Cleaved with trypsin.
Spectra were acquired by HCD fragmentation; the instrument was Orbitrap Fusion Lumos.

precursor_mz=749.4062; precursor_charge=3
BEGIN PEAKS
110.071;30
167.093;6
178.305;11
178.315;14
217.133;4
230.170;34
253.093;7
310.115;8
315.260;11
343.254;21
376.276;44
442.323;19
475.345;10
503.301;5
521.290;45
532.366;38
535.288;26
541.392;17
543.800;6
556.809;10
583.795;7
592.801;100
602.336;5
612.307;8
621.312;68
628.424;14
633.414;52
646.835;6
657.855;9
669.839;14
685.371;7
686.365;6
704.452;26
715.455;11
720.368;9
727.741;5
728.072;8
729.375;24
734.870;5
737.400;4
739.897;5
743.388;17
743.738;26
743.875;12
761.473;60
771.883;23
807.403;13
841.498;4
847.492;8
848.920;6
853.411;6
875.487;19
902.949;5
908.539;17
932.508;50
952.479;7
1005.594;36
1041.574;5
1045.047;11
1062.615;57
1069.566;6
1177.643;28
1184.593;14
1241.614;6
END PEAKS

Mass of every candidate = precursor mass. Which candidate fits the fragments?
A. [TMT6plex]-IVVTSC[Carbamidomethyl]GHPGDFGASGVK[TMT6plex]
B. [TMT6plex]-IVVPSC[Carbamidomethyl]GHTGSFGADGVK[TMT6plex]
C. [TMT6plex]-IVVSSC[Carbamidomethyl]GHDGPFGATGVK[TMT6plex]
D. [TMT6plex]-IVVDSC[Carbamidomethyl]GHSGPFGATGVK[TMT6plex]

C - [TMT6plex]-IVVSSC[Carbamidomethyl]GHDGPFGATGVK[TMT6plex]. Looking at matched b and y ions, we get 9 for A, 9 for B, 32 for C and 23 for D.

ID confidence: secure, 99%
Marked peaks:
mz,ion
110.071,imm(H)
230.170,tag ion
253.093,int. HD
310.115,int. GHD
315.260,a1
343.254,b1
376.276,y1
442.323,b2
475.345,y2
503.301,y8 2+
532.366,y3
535.288,b8 2+
541.392,b3
583.795,b9-H2O 2+
592.801,b9 2+
612.307,b10-H2O 2+
621.312,b10 2+
628.424,b4
633.414,y4
657.855,y11 2+
669.839,b11 2+
686.365,y12 2+
704.452,y5
715.455,b5
743.738,p-NH3 3+
761.473,y6
771.883,b13 2+
807.403,b14 2+
847.492,a6
848.920,b15-H2O 2+
853.411,y15 2+
875.487,b6
902.949,y16 2+
908.539,y7
932.508,b7
952.479,y17 2+
1005.594,y8
1041.574,a8
1062.615,y9
1069.566,b8
1177.643,y10
1184.593,b9
1241.614,b10